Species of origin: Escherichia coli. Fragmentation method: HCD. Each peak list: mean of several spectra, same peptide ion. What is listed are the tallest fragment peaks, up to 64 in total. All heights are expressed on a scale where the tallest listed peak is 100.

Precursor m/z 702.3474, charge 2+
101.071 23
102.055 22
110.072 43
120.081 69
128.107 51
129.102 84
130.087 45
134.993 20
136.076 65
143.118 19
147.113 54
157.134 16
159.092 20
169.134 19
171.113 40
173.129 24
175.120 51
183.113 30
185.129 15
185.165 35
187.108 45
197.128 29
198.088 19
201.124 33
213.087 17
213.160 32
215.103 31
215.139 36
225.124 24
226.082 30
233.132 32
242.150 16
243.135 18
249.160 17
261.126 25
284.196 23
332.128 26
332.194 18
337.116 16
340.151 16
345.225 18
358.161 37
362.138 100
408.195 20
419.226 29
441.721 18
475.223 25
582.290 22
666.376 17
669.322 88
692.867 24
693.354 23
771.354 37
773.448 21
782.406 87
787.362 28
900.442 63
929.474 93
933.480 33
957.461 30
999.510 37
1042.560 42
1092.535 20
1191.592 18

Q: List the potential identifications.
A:
1) DVM(ox)LFISYSGGAK: 99%

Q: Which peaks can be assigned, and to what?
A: immonium F = 120.08; y1-H2O = 129.10; y1-NH3 = 130.09; immonium Y = 136.08; y1 = 147.11; a2 = 187.11; y2-NH3 = 201.12; b2 = 215.10; y4 = 332.19; b3 = 362.14; int. M(ox)LF = 408.20; y5 = 419.23; b4 = 475.22; y6 = 582.29; y7 = 669.32; y8 = 782.41; y9 = 929.47; y10 = 1042.56

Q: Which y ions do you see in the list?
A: y1, y4, y5, y6, y7, y8, y9 and y10.

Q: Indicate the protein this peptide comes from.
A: Arabinose 5-phosphate isomerase GutQ (gutQ, P17115), residues 91 to 103.